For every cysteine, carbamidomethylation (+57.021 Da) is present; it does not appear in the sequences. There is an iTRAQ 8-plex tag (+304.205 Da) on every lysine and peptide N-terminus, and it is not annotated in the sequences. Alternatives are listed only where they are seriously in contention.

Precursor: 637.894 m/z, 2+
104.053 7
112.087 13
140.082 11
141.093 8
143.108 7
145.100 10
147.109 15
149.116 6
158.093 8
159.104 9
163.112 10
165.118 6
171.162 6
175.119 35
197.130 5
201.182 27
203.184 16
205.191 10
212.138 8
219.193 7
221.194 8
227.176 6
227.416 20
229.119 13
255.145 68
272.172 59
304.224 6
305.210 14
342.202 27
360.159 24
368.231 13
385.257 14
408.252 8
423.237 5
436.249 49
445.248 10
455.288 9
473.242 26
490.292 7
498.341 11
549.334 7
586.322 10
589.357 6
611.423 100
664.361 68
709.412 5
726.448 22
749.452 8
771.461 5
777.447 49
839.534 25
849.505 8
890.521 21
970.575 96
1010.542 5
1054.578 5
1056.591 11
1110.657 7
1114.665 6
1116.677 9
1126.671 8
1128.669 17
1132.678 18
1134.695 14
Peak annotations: 104.053 = immonium M, 112.087 = immonium R-NH3, 158.093 = y1-NH3, 175.119 = y1, 227.176 = internal LI, 229.119 = internal ID, 255.145 = y2-NH3, 272.172 = y2, 305.210 = intact tag, 342.202 = internal IDL, 368.231 = y3-NH3, 385.257 = y3, 408.252 = a1, 436.249 = b1, 455.288 = internal IDLI, 498.341 = y4, 549.334 = b2, 611.423 = y5, 664.361 = b3, 709.412 = y6-NH3, 726.448 = y6, 749.452 = a4, 777.447 = b4, 839.534 = y7, 890.521 = b5
What it could be: {"MIDLIIPR": 0.99}
Modified residues: only the fixed ones | Chemical formula: C51[13C]7H103N14[15N]O14S | Cleavages seen: 7 of 7 | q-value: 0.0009 | Neutral mass: 1273.773 Da | Order not fixed by the main ion series: none

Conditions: The sample was prepared from Capra hircus. Protease used: trypsin. Instrument = Q Exactive HF.